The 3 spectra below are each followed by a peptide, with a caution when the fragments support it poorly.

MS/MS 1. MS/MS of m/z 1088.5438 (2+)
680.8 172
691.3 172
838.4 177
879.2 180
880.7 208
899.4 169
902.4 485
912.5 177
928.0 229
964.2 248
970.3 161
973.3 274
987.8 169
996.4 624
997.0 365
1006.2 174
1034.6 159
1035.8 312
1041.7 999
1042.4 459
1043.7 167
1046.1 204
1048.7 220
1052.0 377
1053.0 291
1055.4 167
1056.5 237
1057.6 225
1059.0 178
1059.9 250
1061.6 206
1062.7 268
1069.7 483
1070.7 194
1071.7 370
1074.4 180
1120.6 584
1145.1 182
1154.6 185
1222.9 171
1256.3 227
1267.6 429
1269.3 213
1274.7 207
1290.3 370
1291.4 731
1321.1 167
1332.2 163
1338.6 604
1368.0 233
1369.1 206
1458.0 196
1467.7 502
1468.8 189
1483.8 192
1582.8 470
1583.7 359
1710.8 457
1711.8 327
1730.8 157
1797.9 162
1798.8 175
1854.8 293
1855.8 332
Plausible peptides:
* ALHGSKDEAFFAENAAALASR: 99%
Explained intensity: 41%
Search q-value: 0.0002
Species: Ceratopteris richardii
Peak identities: 691.3 b7-H2O, 838.4 b8, 899.4 y17++, 902.4 y9, 928.0 y18++, 973.3 y10, 996.4 y19++, 1056.5 b10, 1120.6 y11, 1267.6 y12, 1274.7 b12, 1338.6 y13, 1467.7 y14, 1468.8 y14 M+1, 1582.8 y15, 1583.7 y15 M+1, 1710.8 y16, 1711.8 y16 M+1, 1730.8 b17, 1797.9 y17, 1798.8 y17 M+1, 1854.8 y18, 1855.8 y18 M+1

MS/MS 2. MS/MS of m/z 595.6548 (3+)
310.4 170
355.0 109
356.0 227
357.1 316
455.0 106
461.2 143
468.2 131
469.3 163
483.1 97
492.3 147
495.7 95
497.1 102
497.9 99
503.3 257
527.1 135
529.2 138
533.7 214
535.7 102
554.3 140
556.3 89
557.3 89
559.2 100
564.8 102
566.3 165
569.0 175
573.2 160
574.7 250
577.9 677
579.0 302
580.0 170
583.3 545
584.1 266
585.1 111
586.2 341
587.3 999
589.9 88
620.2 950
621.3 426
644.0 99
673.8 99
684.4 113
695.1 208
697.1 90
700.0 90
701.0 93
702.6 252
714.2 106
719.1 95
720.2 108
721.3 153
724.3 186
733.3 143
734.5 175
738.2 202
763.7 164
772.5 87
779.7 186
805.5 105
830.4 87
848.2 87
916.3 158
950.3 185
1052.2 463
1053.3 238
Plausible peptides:
* ILVETYFADIPAAAYK: 80%
* ILVETYFADIPSAAFK: 15%
Peak identities (first sequence): 469.3 b8++, 533.7 y10++, 556.3 b5, 583.3 b10++, 620.2 y6, 621.3 y6 M+1, 733.3 y7, 738.2 b14++, 779.7 y14++, 848.2 y8, 1052.2 b9, 1053.3 b9 M+1

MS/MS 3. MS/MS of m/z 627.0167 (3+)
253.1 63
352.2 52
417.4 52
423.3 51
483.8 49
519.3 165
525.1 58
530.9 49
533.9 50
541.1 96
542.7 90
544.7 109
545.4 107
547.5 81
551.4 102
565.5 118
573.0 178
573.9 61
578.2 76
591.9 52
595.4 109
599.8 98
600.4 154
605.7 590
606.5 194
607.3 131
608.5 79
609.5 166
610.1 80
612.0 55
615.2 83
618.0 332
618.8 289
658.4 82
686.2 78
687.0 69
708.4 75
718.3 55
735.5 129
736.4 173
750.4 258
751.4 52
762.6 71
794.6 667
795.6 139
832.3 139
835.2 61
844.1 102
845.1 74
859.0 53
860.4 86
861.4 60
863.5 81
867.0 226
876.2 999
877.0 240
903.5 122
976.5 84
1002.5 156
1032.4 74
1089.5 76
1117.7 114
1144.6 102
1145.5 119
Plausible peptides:
* KYSEVKPALINM[Oxidation]VTAAK: 99%
Explained intensity: 39%
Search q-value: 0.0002
Species: Ceratopteris richardii
Peak identities: 423.3 y8-H2O++, 565.5 b10++, 573.0 y11++, 718.3 b6-NH3, 735.5 b6, 736.4 b13-H2O++, 750.4 y7, 751.4 y7 M+1, 794.6 y15++, 832.3 b7, 863.5 y8, 867.0 b16++ or y16-H2O++, 876.2 y16++, 903.5 b8, 976.5 y9, 1144.6 y11

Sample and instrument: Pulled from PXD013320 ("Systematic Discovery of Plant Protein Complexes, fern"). Taxonomy: Ceratopteris richardii. The digestion used trypsin. Data acquired on Orbitrap Fusion. Fragment masses are of low resolution, good to about 0.5 m/z.